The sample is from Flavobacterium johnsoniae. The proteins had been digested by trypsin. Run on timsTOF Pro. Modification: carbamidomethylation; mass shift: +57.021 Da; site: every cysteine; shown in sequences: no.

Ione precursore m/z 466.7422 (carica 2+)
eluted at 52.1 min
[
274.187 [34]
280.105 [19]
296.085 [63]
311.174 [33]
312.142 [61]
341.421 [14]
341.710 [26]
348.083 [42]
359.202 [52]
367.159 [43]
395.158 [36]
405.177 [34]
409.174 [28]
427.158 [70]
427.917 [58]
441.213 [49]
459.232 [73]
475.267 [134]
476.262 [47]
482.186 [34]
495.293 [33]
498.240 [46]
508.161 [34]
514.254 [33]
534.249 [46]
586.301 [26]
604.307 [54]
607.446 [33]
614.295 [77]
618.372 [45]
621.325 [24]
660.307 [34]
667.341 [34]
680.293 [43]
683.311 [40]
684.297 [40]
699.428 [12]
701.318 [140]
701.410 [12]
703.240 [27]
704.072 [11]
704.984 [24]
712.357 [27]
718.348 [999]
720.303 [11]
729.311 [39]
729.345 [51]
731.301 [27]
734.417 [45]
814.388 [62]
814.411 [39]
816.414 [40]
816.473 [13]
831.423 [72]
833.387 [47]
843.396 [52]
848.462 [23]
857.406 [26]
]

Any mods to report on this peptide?
No modification to report.

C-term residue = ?
Arginine (R)

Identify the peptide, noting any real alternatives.
TLNENSVR, very strong

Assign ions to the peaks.
274.187 -> y2, 311.174 -> b3-H2O, 475.267 -> y4, 586.301 -> y5-H2O, 604.307 -> y5, 701.318 -> y6-NH3, 718.348 -> y6, 814.411 -> y7-NH3, 831.423 -> y7

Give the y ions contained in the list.
y2, y4, y5, y6 and y7.

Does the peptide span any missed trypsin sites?
Missed cleavages: none.

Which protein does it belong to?
Outer membrane protein OmpA (SAMN05444388_103241, A0A1M5KWV7), residues 107 to 114.